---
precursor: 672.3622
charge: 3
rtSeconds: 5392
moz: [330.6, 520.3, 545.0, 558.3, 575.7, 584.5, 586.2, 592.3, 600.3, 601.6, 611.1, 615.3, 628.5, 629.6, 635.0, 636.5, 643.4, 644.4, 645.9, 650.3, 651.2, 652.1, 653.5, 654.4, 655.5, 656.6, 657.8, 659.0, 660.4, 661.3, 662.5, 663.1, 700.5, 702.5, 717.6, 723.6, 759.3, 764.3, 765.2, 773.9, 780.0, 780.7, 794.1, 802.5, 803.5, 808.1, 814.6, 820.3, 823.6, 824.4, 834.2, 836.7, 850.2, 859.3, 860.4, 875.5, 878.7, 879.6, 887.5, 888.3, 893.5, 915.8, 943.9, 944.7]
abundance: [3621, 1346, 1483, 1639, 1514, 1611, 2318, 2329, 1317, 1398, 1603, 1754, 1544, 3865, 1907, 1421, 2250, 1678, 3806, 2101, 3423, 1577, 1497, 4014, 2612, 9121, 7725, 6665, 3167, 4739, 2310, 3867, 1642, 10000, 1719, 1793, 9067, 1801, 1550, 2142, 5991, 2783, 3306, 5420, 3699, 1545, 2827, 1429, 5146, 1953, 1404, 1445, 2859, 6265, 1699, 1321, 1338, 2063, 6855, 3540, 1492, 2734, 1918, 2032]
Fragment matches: {"y5": 660.4, "y11²⁺": 717.6, "y12²⁺": 773.9, "y13²⁺": 802.5, "y14²⁺": 859.3, "y15²⁺": 915.8}
Rank 1: (cam)-AGLLGLLEEMRDERLSR
Confidence: likely, 75%

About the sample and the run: Sample: Mus musculus. Proteomic study of mouse soleus muscle under altered gravity (spaceflight, hypergravity and hindlimb unloading) to find gravity-responsive proteins linked to muscle and bone loss. Muscles from male C57BL/6J mice were analysed against matched controls, and soluble and insoluble protein fractions appear to have been measured separately. Peptides were produced with trypsin as the protease. Acquisition was done on LTQ Orbitrap Elite. Low-resolution MS/MS; allow 0.5 m/z on fragment masses.